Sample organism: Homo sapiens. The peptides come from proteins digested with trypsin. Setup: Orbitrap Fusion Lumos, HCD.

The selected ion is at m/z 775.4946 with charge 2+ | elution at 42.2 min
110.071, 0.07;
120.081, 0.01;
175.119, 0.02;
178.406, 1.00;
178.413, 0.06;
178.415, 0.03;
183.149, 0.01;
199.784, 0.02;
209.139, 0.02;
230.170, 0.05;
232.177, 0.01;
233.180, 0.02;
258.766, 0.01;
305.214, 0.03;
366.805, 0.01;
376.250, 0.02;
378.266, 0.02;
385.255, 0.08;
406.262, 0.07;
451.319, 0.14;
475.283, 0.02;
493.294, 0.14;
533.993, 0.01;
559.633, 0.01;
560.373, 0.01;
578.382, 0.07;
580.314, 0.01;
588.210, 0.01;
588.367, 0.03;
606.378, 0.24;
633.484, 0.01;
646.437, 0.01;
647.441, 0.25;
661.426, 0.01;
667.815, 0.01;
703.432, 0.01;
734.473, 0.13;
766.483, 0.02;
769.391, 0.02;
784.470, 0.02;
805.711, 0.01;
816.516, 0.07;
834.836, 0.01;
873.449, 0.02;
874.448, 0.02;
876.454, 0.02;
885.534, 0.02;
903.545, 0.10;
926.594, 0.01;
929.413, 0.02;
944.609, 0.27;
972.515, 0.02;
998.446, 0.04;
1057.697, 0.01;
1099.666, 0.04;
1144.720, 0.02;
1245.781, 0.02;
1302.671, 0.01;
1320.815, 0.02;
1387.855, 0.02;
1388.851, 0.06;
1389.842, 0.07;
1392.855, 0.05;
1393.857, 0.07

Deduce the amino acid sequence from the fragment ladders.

Precursor neutral mass is 1548.975 Da (m/z 775.4946, charge state 2+).

The y series is read from the C-terminus and starts from water plus a proton (19.018):
y1 451.319: +432.301 = K(+304.21)
y3 647.441: +196.122 = a mass that would fit P + V
y4 734.473: +87.032 = S
y6 944.609: +210.136 = a mass that would fit L/I + P
y7 1057.697: +113.088 = L/I
y8 1144.720: +87.023 = S
From the final y ion to the full peptide (MH+): 405.26 = T with the terminal +304.21

For the b series, read from the N-terminus and start from a proton (1.007):
b1 406.262: +405.255 = T with the terminal +304.21
b2 493.294: +87.032 = S
b3 606.378: +113.084 = L/I
b4 703.432: +97.054 = P
b5 816.516: +113.084 = L/I
b6 903.545: +87.029 = S
b8 1099.666: +196.121 = a mass that would fit P + V
MH+ less water exceeds the last b ion by 432.31, corresponding to K(+304.21)

These steps get as far as [TMTpro]-TSLPLS(196.121 Da)K[TMTpro], leaving the gaps open. I and L are not distinguished.

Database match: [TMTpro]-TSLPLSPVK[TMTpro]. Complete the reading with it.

196.121 = PV (calculated 196.121)
Calculated mass 1548.974 Da; observed 1548.975 Da.

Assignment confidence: confident
Fragment ions: 305.214 tag ion, 378.266 a1, 406.262 b1, 451.319 y1, 475.283 b2-H2O, 493.294 b2, 578.382 a3, 588.367 b3-H2O, 606.378 b3, 647.441 y3, 703.432 b4, 734.473 y4, 766.483 precursor-H2O++, 816.516 b5, 885.534 b6-H2O, 903.545 b6, 926.594 y6-H2O, 944.609 y6, 1057.697 y7, 1099.666 b8, 1144.720 y8